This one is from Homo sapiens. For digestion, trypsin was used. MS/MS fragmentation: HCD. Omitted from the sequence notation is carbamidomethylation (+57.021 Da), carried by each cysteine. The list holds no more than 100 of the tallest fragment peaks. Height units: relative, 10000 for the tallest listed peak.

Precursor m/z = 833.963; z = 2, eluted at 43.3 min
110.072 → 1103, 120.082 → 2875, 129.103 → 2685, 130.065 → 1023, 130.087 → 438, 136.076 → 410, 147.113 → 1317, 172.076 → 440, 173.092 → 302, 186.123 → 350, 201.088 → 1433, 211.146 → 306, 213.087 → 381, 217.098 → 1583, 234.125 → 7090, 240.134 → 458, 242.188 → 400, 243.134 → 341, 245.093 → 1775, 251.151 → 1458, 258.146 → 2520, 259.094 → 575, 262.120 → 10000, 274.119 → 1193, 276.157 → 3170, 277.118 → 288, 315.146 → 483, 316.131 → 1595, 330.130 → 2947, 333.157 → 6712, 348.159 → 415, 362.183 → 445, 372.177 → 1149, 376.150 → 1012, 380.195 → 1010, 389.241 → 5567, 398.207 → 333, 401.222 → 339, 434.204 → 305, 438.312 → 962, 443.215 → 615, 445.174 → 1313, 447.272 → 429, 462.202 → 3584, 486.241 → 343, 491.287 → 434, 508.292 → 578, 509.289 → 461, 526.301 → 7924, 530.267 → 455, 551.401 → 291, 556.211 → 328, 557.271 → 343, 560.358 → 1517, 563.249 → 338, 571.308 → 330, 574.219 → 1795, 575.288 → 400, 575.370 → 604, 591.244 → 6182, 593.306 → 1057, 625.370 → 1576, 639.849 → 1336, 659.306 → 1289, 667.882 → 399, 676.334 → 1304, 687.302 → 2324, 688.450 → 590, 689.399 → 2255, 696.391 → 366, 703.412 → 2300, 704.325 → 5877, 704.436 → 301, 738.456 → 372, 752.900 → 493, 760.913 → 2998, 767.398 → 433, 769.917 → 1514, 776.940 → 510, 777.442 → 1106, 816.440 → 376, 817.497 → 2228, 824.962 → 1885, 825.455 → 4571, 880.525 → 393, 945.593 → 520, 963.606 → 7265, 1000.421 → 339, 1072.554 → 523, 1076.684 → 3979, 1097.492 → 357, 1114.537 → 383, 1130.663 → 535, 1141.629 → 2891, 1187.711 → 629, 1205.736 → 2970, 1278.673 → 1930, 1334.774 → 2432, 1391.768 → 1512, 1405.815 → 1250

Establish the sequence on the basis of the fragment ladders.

The precursor ion (m/z 833.963, charge 2+) has a neutral mass of 1665.911 Da.

Series: y; read from: C-terminus; start: water plus a proton (19.018):
y1 147.113: +128.095 = K
y2 276.157: +129.044 = E
y3 389.241: +113.084 = L/I
y4 526.301: +137.060 = H
y5 625.370: +99.069 = V
y6 738.456: +113.086 = L/I
y8 963.606: +225.150 = a mass that would fit K + P
y9 1076.684: +113.078 = L/I
y10 1205.736: +129.052 = a gap consistent with E
y11 1334.774: +129.038 = E
y12 1405.815: +71.041 = A
Intact peptide (MH+) less the final y ion: 261.10 = a mass that would fit F + N

With a proton (1.007) as the starting point, the b ladder from the N-terminus reads:
b2 262.120: +261.113 = a mass that would fit F + N
b3 333.157: +71.037 = A
b4 462.202: +129.045 = E
b5 591.244: +129.042 = a gap consistent with E
b6 704.325: +113.081 = L/I
b 1141.629: +437.304 = a gap, left open
b 1278.673: +137.044 = H
b 1391.768: +113.095 = L/I
Gap from the last b ion to MH+ - H2O: 257.14 = a mass that would fit E + K, or R + T

Together the steps give <261.113>AE<129.042>L<225.150>LVHLEK, with each open stretch written as its mass. Read L as L or I.

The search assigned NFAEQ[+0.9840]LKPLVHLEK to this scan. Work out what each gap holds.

261.113 = NF (calculated 261.111)
129.042 = Q[+0.9840] (calculated 129.043)
225.150 = KP (calculated 225.148)
Total: 1665.909 Da calculated, 1665.911 Da from the precursor.

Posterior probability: 99%
Identified fragments: immonium H 110.072, immonium F 120.082, y1-18 129.103, y1-17 130.087, y1 147.113, internal AE-28 173.092, internal AE 201.088, internal PL 211.146, a2 234.125, internal LK 242.188, internal Q[+0.9840]L 243.134, b2-17 245.093, internal HL 251.151, y2-18 258.146, internal EQ[+0.9840] 259.094, b2 262.120, y2 276.157, b3-18 315.146, b3-17 316.131, internal AEQ[+0.9840] 330.130, b3 333.157, internal FAE 348.159, internal HLE-18 362.183, internal EQ[+0.9840]L 372.177, internal HLE 380.195, y3 389.241, a4 434.204, internal KPLV 438.312, internal AEQ[+0.9840]L 443.215, b4-17 445.174, internal PLVH 447.272, b4 462.202, y4-18 508.292, y4 526.301, internal PLVHL 560.358, a5 563.249, b5-17 574.219, b5 591.244, y5 625.370, b11^2+ 639.849, y11^2+ 667.882, a6 676.334, b6-17 687.302, internal PLVHLE 689.399, b12^2+ 696.391, y12^2+ 703.412, b6 704.325, y6 738.456, b13^2+ 760.913, y13^2+ 776.940, y7-18 817.497, p-18^2+ 824.962, p-17^2+ 825.455, y8-18 945.593, y8 963.606, y9 1076.684, b10 1141.629, y10-18 1187.711, y10 1205.736, b11 1278.673, y11 1334.774, b12 1391.768, y12 1405.815